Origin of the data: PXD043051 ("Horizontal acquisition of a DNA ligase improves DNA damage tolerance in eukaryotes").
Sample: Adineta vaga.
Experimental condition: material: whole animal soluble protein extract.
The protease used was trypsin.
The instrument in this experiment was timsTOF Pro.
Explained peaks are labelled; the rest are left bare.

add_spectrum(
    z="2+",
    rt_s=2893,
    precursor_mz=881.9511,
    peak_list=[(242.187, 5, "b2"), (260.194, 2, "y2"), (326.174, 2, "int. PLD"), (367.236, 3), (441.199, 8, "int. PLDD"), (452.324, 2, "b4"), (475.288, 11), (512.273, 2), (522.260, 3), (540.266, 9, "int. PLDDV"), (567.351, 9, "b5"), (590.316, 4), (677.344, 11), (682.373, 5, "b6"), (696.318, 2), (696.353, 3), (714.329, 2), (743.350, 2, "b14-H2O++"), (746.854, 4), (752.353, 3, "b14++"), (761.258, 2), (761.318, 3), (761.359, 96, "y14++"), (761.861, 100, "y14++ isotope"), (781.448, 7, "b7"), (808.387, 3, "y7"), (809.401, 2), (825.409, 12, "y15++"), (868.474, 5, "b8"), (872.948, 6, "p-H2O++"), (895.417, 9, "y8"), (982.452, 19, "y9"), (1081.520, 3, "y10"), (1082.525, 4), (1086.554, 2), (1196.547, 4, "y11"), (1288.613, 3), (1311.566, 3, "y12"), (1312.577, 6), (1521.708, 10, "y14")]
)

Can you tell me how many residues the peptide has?
16 residues.

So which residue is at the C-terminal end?
Lysine, K.

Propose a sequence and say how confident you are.
LKPLDDVSSM[+15.9949]SDAQLK
Chance of being right: 99%

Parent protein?
Troponin I (EDS130_LOCUS27884, A0A816ES91, Adineta ricciae), residues 79 to 94; it is shared, with other genes numbering 1.

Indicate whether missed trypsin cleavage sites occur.
Missed cleavages: none.

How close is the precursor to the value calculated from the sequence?
The calculated m/z equals 881.9482; accordingly, the error equals +3.3 ppm.

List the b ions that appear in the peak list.
b2, b4, b5, b6, b7, b8 and b14.